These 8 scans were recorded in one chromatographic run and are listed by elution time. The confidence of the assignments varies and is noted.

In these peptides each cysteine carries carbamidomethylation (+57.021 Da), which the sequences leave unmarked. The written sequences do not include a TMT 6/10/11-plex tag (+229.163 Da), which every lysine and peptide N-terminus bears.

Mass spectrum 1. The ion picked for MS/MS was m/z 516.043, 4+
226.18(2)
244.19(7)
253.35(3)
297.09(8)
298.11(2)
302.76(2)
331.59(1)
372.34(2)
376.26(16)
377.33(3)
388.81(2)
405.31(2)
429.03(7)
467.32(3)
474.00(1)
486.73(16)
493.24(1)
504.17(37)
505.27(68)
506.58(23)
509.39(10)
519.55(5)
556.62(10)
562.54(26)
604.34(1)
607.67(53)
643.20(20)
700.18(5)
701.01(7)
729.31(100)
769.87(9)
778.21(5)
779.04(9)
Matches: {"EKDDAPVADGVEK via the M+1 peak": "99%"}
Labelled peaks: 253.35 y2 2+; 376.26 y1; 377.33 y1 iso1; 505.27 y2; 509.39 b5 2+; 607.67 b7 2+; 643.20 b8 2+; 729.31 b10 2+; 769.87 b11-NH3 2+ or b11-H2O 2+

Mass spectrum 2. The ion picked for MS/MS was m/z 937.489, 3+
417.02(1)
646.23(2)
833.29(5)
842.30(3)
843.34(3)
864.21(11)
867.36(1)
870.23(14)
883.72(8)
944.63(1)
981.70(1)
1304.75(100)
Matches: no peptide assigned

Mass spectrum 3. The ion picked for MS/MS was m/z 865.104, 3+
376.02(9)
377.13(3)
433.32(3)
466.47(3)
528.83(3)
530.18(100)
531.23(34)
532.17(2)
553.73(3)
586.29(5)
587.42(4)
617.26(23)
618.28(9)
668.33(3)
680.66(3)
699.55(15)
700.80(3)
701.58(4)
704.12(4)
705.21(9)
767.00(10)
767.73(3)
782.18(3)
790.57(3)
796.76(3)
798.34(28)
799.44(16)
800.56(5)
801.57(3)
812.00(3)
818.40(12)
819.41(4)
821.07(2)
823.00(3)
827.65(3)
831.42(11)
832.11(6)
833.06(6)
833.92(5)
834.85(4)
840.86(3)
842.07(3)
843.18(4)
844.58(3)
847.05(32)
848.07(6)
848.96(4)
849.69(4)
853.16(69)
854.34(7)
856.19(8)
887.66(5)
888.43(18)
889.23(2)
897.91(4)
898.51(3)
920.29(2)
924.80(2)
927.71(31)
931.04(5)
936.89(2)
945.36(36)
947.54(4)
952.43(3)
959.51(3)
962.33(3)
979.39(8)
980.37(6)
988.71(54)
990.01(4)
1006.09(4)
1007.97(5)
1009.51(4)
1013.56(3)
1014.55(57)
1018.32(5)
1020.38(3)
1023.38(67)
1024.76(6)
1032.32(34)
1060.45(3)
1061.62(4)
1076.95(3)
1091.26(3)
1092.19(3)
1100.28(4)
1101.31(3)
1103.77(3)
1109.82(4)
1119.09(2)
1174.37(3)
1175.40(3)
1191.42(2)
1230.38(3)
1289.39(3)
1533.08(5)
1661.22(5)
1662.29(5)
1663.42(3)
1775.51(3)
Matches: {"DQLLVESCDNEELNSSPGK via the M+1 peak": "95%", "DQLLVESCDN[+0.9840]EELNSSPGK": "5%"}
Labelled peaks under the best match: 376.02 y1; 377.13 y1 iso1; 433.32 y2; 530.18 y3; 531.23 y3 iso1; 586.29 b3; 617.26 y4; 618.28 y4 iso1; 699.55 b4; 767.00 b11 2+; 798.34 b5; 799.44 b5 iso1; 818.40 y6; 819.41 y6 iso1; 831.42 b12 2+; 897.91 y14 2+; 927.71 b6; 945.36 b14 2+; 947.54 y15 2+; 979.39 b15-H2O 2+; 988.71 b15 2+; 1014.55 b7; 1032.32 b16 2+; 1174.37 b8; 1175.40 b8 iso1

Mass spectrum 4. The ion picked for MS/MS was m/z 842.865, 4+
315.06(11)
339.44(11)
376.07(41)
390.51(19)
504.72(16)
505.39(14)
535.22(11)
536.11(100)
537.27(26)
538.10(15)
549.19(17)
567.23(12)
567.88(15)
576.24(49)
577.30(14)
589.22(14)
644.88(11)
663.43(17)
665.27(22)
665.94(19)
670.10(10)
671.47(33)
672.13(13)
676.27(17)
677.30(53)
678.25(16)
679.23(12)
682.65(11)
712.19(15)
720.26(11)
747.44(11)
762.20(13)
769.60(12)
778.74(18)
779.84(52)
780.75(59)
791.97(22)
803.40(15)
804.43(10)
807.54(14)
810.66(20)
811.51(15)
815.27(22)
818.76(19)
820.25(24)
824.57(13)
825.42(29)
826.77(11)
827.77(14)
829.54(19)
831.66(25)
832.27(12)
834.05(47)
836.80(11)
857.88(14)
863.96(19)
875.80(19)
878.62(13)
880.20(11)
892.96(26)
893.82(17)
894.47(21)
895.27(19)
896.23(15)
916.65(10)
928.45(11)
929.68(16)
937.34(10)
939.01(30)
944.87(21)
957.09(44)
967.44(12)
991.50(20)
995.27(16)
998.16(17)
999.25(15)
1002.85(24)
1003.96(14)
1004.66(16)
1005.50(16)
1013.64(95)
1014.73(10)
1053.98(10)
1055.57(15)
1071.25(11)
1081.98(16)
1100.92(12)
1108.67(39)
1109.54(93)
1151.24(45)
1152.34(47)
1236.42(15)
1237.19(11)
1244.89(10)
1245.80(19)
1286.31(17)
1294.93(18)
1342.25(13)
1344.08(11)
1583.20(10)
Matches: {"DGFQCGPCPDGYTGNGITCSDVDECK via the M+1 peak": "98%"}
Labelled peaks: 376.07 y1; 536.11 y2; 537.27 y2 iso1; 549.19 b3; 576.24 b8 2+; 665.27 y3; 677.30 b4; 678.25 b4 iso1; 820.25 b5-NH3; 892.96 y14 2+; 894.47 b6; 928.45 b15 2+; 957.09 b16 2+; 991.50 b7; 1002.85 y16 2+; 1013.64 b17 2+; 1108.67 y18 2+; 1151.24 b8; 1244.89 b21 2+

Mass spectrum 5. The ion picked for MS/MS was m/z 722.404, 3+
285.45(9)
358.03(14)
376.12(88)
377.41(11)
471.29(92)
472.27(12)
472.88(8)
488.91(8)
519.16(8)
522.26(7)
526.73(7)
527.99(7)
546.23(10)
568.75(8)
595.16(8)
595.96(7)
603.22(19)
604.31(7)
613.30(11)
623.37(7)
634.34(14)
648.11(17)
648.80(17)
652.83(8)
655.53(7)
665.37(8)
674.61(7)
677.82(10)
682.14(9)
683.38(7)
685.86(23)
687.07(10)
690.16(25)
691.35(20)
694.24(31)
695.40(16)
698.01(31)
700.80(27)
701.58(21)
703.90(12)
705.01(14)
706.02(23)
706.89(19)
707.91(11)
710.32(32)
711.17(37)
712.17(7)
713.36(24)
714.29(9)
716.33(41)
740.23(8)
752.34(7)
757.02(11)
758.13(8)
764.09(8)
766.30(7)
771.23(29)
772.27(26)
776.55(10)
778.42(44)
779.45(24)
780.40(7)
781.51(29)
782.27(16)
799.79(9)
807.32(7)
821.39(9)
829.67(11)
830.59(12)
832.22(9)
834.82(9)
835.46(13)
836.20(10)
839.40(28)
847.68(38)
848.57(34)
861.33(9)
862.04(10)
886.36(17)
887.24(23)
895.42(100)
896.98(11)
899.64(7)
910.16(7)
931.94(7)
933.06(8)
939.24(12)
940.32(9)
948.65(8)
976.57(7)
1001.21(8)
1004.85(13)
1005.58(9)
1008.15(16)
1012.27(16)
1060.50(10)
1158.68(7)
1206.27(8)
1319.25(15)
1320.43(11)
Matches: {"QIPPLGPQEN[+0.9840]GNSGGIK": "90%"}
Labelled peaks: 358.03 b1; 376.12 y1; 471.29 b2 or y2-H2O; 488.91 y8 2+; 546.23 y3; 595.16 b9 2+; 603.22 y4; 604.31 y4 iso1; 652.83 b10 2+; 665.37 b4; 690.16 y5; 694.24 y12 2+; 716.33 precursor-H2O 3+; 778.42 b5; 779.45 b5 iso1; 799.79 y14 2+; 835.46 b6; 847.68 y15 2+; 861.33 y7; 895.42 b16 2+; 976.57 y8; 1060.50 b8

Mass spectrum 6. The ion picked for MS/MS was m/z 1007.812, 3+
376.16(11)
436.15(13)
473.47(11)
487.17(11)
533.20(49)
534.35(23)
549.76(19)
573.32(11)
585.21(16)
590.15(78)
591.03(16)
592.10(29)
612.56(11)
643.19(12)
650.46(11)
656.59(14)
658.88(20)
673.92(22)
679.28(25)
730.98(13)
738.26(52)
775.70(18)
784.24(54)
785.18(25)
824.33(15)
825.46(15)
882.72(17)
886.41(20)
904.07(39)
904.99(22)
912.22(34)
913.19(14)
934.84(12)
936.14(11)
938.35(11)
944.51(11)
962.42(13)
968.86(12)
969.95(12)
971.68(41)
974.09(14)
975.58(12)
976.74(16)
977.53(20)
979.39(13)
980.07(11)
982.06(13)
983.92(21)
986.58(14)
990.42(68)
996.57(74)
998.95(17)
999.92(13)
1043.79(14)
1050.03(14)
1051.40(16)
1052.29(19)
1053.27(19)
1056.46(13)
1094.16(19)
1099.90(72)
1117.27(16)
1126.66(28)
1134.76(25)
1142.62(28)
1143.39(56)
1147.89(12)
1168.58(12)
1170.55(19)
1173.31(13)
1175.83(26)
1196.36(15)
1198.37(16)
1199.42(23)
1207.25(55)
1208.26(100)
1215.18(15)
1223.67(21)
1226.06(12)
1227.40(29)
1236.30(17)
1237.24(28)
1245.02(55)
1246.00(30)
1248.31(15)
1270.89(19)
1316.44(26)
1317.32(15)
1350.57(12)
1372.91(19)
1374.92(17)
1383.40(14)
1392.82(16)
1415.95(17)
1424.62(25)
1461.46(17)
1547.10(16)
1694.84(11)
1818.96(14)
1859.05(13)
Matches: {"AGDPTIQQGAFGSSQMYNNSFGPNFR via the M+1 peak": "90%"}
Labelled peaks: 436.15 y3; 533.20 y4; 534.35 y4 iso1; 590.15 y5; 591.03 y5 iso1; 784.24 b6; 785.18 b6 iso1; 824.33 y7; 912.22 b7; 913.19 b7 iso1; 938.35 y8; 962.42 y17 2+; 1052.29 y9; 1142.62 b20 2+; 1168.58 b10; 1175.83 y21 2+; 1198.37 y10-NH3; 1207.25 b21-H2O 2+; 1226.06 y22 2+; 1245.02 b22 2+

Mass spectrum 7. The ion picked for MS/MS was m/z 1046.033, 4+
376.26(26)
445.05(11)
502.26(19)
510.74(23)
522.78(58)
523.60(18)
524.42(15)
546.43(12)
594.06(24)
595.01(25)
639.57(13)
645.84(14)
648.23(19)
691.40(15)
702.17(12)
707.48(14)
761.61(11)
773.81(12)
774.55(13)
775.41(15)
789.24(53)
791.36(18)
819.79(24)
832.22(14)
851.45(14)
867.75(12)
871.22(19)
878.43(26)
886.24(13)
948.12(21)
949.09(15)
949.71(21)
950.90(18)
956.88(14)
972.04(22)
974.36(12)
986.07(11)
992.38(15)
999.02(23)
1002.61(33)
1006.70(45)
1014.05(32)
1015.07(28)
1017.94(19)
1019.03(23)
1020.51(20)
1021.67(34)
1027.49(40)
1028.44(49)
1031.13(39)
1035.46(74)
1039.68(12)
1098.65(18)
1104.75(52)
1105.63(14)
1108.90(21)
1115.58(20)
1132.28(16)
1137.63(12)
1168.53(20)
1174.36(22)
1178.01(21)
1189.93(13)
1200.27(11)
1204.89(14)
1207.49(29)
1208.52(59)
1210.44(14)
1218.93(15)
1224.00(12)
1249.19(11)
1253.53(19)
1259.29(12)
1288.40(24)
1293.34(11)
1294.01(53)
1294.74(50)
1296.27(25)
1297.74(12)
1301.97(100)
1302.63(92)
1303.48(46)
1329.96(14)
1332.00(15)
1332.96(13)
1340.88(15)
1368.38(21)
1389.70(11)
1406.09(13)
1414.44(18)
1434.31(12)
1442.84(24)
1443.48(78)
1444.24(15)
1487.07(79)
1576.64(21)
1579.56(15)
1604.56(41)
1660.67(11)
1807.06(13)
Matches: {"ASGAGGAGSQAYSPGQPQGLLGPQAYGQGFGGGQAQDLSK via the M+2 peak": "85%"}
Labelled peaks: 376.26 y1; 522.78 b11 2+; 691.40 y4; 761.61 y13 2+; 1027.49 b11-NH3; 1104.75 y20 2+; 1115.58 y9-NH3; 1189.93 y22 2+; 1207.49 b12; 1253.53 y23 2+; 1294.74 b13; 1301.97 y24 2+; 1329.96 b27 2+; 1443.48 y27 2+; 1487.07 y28 2+; 1576.64 b16

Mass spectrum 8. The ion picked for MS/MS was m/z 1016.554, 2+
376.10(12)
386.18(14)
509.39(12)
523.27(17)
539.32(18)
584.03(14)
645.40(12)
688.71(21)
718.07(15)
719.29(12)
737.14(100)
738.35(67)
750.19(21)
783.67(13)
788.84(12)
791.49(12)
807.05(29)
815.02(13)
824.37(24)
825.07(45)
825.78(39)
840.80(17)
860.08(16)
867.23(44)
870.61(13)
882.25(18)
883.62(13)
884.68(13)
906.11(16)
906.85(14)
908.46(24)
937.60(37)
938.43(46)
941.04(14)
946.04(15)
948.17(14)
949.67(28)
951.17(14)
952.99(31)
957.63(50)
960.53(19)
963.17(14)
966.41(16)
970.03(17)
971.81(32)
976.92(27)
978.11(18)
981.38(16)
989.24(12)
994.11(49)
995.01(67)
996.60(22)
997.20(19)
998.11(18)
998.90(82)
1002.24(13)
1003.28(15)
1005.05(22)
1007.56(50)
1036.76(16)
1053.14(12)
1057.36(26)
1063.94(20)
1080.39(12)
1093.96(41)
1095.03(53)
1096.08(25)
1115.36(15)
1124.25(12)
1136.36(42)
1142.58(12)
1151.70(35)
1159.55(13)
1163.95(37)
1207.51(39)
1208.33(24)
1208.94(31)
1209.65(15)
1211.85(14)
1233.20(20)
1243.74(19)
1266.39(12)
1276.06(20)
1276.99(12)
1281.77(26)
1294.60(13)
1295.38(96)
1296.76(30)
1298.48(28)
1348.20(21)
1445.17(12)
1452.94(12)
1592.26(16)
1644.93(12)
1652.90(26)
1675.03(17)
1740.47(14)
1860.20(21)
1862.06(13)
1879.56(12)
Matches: {"SQSWYNVLSPTYK via the M+1 peak": "99%"}
Labelled peaks: 376.10 y1; 539.32 y2; 737.14 y4; 824.37 y5; 937.60 y6; 1036.76 y7; 1207.51 b8; 1208.33 b8 iso1; 1294.60 b9

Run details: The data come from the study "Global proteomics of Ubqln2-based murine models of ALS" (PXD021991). Species in the dataset: Homo sapiens and Mus musculus. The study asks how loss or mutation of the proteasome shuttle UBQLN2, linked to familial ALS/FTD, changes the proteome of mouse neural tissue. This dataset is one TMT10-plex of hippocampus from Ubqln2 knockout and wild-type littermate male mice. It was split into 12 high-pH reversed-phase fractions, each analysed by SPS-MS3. Conditions of this sample: material: hippocampus; tmt channels: Ubqln2 knockout and wild type littermates mixed; method: TMT10-plex SPS-MS3, Orbitrap Fusion; fraction: 7. The sample was digested using trypsin. Dissociation method: CID. Fragments were measured at unit resolution, so match them within 0.5 m/z.